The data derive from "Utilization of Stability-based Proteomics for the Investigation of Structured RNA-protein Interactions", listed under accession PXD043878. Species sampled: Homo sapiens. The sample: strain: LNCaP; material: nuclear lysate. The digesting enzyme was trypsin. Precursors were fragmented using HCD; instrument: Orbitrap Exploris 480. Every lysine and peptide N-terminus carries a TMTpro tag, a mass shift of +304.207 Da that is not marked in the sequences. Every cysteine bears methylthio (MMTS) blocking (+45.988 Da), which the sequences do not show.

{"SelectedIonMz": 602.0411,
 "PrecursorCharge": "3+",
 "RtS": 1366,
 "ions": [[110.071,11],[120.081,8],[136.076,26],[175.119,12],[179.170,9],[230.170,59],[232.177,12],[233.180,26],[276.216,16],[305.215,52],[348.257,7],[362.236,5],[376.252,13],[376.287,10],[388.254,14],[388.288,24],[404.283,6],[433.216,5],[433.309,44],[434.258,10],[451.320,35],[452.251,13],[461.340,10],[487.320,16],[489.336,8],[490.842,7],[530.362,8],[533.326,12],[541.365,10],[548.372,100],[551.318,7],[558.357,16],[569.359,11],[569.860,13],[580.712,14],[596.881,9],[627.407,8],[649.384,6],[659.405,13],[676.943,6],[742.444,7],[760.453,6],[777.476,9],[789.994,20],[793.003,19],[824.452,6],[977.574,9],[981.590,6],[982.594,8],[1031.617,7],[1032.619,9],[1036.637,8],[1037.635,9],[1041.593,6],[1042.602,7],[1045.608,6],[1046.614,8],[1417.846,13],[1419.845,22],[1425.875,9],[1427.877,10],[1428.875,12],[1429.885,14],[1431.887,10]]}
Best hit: M[+15.9949]VATTKPK
Confidence: almost certain, 99%
Next best: nothing close
Modified residues: oxidation on M1
Calculated monoisotopic mass: 1803.1110 Da
Intensity explained: 39%
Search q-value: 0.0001
Protein match: Nucleolar and coiled-body phosphoprotein 1 (NOLC1, Q14978)
Position in protein: 441-448
Taxon: Homo sapiens
Measured neutral mass: 1803.101 Da
Stretches of unproven order: A3-T4
Marked peaks:
548.372: y2+
305.215: whole tag
433.309: y1-H2O+
451.320: y1+
487.320: b2-CH4SO+
558.357: b3-CH4SO+
580.712: prec-CH4SO+++
452.251: b1+
659.405: b4-CH4SO+
541.365: y4++
627.407: y6++
530.362: y2-H2O+
490.842: y3++
551.318: b2+
760.453: b5-CH4SO+
824.452: b5+
676.943: y7++